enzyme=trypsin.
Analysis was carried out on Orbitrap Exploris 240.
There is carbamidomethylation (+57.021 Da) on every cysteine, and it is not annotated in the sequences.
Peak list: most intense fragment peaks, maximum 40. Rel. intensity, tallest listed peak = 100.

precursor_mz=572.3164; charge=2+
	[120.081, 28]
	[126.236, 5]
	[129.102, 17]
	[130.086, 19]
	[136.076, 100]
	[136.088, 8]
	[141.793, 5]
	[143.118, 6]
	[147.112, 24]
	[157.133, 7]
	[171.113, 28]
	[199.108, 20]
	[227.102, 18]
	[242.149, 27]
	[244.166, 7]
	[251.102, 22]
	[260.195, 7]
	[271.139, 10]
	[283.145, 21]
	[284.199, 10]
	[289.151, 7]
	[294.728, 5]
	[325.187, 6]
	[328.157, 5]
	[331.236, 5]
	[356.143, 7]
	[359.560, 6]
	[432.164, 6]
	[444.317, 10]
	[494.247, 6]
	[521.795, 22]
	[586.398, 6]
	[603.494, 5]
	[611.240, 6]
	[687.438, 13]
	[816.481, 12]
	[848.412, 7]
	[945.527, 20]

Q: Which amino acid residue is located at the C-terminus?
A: That is lysine (K).

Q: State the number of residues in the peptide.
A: A total of 11 residues.

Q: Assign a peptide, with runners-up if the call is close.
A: TPEETAALAIK
ID confidence: near certain

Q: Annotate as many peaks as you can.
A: y(1) (147.112), y(2) (260.195), y(3) (331.236), y(4) (444.317), y(6) (586.398), y(7) (687.438), y(8) (816.481), y(9) (945.527), y(10)(2+) (521.795), b(2) (199.108), y(1)-H2O (129.102), y(1)-NH3 (130.086), a(2) (171.113), int PEE (356.143)